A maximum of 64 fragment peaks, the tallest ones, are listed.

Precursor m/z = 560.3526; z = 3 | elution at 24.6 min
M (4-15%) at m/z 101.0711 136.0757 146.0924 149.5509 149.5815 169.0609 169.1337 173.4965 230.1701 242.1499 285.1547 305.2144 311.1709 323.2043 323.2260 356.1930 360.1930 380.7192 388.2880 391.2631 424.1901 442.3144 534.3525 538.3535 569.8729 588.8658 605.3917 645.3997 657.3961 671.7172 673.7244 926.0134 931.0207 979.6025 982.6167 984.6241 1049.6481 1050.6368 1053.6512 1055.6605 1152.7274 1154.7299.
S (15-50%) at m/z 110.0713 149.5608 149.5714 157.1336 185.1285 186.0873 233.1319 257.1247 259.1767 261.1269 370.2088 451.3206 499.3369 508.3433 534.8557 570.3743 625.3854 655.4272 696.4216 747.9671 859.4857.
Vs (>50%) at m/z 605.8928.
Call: IAGQVAAANK(+304.21)K(+304.21) [very strong]
Modified residues: a TMTpro tag on K10 and a TMTpro tag on K11 | Calculated mass: 1678.0387 Da | Cleavages seen: 9 of 10 | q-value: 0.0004 | Precursor neutral mass: 1678.036 Da | Stretches of unproven order: I1-A2
Ion assignments:
605.8928	y_6^2+
570.3743	y_5^2+
534.8557	y_4^2+
655.4272	y_7^2+
451.3206	y_1
185.1285	b_2
257.1247	int AGQ
499.3369	y_3^2+
157.1336	a_2
747.9671	y_9^2+
370.2088	b_4
305.2144	tag ion
101.0711	immonium Q
356.1930	int AGQV
242.1499	b_3
442.3144	y_2^2+
285.1547	int GQV

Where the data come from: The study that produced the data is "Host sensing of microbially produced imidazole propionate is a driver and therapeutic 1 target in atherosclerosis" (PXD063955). The sample under study is from Mus musculus. Proteins were subjected to digestion with trypsin. The measurements used Orbitrap Fusion as the mass spectrometer and HCD for fragmentation.